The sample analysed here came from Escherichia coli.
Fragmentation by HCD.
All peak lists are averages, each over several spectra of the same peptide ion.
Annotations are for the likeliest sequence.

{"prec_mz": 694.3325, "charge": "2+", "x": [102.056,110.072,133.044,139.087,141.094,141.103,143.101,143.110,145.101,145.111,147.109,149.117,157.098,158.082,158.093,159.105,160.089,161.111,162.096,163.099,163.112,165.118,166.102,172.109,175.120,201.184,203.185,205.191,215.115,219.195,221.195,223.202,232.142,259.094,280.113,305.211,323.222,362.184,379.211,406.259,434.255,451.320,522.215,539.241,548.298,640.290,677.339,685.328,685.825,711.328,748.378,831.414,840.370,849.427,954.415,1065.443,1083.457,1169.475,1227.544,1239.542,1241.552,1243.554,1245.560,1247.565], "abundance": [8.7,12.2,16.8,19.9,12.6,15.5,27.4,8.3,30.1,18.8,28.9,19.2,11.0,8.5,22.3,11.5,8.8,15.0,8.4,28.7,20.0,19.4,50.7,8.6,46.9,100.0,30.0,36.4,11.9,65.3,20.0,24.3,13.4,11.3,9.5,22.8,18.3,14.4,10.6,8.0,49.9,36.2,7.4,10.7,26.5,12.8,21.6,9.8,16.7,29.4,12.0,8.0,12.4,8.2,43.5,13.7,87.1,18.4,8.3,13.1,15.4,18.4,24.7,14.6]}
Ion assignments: 175.12 (y1 +R); 232.14 (y2 +G); 379.21 (y3 +F); 539.24 (y4 +C(cam)); 640.29 (y5 +T); 711.33 (y6 +A); 840.37 (y7 +E); 954.42 (y8 +N); 434.26 (b1 +(itraq8)-E); 548.30 (b2 +N); 677.34 (b3 +E); 748.38 (b4 +A); 849.43 (b5 +T); 158.09 (y1-NH3); 215.12 (y2-NH3); 362.18 (y3-NH3); 522.22 (y4-NH3); 831.41 (b5-H2O); 406.26 (a1); 685.33 (p-H2O++); 685.83 (p-NH3++); 102.06 (immonium E); 133.04 (immonium C(cam)); 305.21 (whole tag)
Proposed peptide: (itraq8)-ENEATC(cam)FGR (secure, 99%)
Theoretical neutral mass: 1386.6505 Da | Explained intensity: 32% | Bond coverage: 8 of 8 | Protein match: Bifunctional polymyxin resistance protein ArnA (arnA, P77398) | Organism: Escherichia coli